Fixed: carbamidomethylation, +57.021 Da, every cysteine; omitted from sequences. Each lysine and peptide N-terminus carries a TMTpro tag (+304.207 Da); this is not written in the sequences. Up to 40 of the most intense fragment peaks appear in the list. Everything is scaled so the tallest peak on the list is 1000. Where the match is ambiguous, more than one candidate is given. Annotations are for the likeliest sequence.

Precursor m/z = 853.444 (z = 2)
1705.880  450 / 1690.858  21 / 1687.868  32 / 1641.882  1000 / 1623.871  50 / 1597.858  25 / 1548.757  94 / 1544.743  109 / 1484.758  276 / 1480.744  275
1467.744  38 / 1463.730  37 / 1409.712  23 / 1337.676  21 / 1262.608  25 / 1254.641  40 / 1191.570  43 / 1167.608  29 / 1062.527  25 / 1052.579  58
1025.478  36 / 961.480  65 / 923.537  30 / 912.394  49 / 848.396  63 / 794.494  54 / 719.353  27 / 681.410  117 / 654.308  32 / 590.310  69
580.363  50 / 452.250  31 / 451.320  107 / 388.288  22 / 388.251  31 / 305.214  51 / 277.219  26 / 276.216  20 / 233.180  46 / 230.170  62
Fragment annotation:
* 451.320 = y1 +K
* 580.363 = y2 +E
* 681.410 = y3 +T
* 794.494 = y4 +I
* 923.537 = y5 +E
* 1052.579 = y6 +E
* 1167.608 = y7 +D
* 1254.641 = y8 +S
* 452.250 = b1 +M(+15.99)
* 654.308 = b3 +SD
* 912.394 = b5 +EE
* 1025.478 = b6 +I
* 590.310 = b3-CH4SO
* 719.353 = b4-CH4SO
* 848.396 = b5-CH4SO
* 961.480 = b6-CH4SO
* 1062.527 = b7-CH4SO
* 1191.570 = b8-CH4SO
* 1705.880 = prec
* 305.214 = cleaved tag
First choice: M(+15.99)SDEEITEK (99%)
Modifications: oxidation on M1
Share of listed intensity explained: 39%
Bonds covered: 8 of 8
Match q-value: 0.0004
Precursor neutral mass: 1704.873 Da
Order taken from the database: none

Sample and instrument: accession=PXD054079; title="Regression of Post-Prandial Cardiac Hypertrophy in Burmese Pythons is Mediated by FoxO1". Material from Python bivittatus was analysed. The proteins underwent trypsin digestion. Which instrument? Q Exactive HF-X. Fragments with a clear isotope pattern were recalculated as singly charged ions.